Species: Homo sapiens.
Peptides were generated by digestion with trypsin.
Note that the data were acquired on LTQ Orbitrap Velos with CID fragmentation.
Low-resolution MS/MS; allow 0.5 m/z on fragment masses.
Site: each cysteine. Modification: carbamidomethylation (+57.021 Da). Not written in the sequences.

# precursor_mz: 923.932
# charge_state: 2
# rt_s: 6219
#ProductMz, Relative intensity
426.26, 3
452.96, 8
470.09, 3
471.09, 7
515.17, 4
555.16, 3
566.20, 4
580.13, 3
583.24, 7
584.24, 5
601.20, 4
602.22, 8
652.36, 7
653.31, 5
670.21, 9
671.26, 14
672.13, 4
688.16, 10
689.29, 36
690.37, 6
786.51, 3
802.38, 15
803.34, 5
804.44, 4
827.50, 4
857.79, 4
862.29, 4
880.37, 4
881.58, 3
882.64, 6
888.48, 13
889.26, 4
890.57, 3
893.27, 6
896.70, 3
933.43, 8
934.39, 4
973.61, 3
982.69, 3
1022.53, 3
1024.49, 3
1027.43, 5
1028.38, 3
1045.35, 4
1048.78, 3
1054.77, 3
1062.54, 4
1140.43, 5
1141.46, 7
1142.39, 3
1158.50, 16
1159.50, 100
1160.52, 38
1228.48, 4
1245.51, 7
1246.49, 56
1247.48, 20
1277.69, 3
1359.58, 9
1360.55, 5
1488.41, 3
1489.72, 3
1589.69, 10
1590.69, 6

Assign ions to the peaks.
{"y4": 515.17, "y5": 602.22, "y6": 689.29, "y7": 802.38, "y8": 933.43, "y9": 1062.54, "y10": 1159.50, "y11": 1246.49, "y12": 1359.58, "y14": 1589.69, "b5": 601.20, "b6": 688.16, "b9": 1045.35, "b10": 1158.50, "b11": 1245.51, "b4-H2O": 470.09, "b4-NH3": 471.09, "b5-H2O": 583.24, "b6-H2O": 670.21, "b9-H2O": 1027.43, "b10-H2O": 1140.43, "b6-NH3 or y6-H2O": 671.26, "y6 iso1": 690.37, "y7 iso1": 803.34, "y8 iso1": 934.39, "y10 iso1": 1160.52, "y11 iso1": 1247.48, "y12 iso1": 1360.55, "y14 iso1": 1590.69}

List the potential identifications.
QETELSPEMISSGSWR(+10), 0.99

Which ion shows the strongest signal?
Ion y10 is the peak at m/z 1159.50: the last 10 residues (PEMISSGSWR), charge 1+.

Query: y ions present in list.
y4, y5, y6, y7, y8, y9, y10, y11, y12 and y14.

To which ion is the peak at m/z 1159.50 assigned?
m/z 1159.50 is identified as y10, representing the last 10 residues (PEMISSGSWR), charge 1+.

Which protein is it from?
Phenylalanine--tRNA ligase alpha subunit (FARSA, Q9Y285), residues 188 to 203.